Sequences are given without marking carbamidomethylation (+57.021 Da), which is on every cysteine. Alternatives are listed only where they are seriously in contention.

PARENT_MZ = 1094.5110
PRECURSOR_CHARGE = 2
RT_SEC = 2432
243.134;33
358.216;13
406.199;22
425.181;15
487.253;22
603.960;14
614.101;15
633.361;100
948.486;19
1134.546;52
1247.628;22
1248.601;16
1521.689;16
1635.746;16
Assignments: 633.361 is y5, 1134.546 is y9, 243.134 is b2, 487.253 is internal EPFL, 1247.628 is y10, 406.199 is b3, 948.486 is y7, 1521.689 is y12, 1635.746 is y13, 425.181 is internal YFN
Match: LEYFNNCIGEWEPFLEK (confident)
Theoretical neutral mass: 2186.9983 Da
Precursor error: +4.2 ppm
Explained intensity: 84%
Cleavages seen: 8 of 16
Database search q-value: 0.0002
Neutral mass: 2187.007 Da
Order taken from the database: L1-E2, N6-C7, G9-E10, W11-E12, P13-K17

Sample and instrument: The sample: organism: Plasmodium falciparum; strain: NF54; extract: streptavidin pull-down of biotinylated proteins; method: nanoLC-MS/MS Orbitrap Exploris 480 DDA positive mode. Proteins were cut into peptides with trypsin. Ions fragmented via HCD.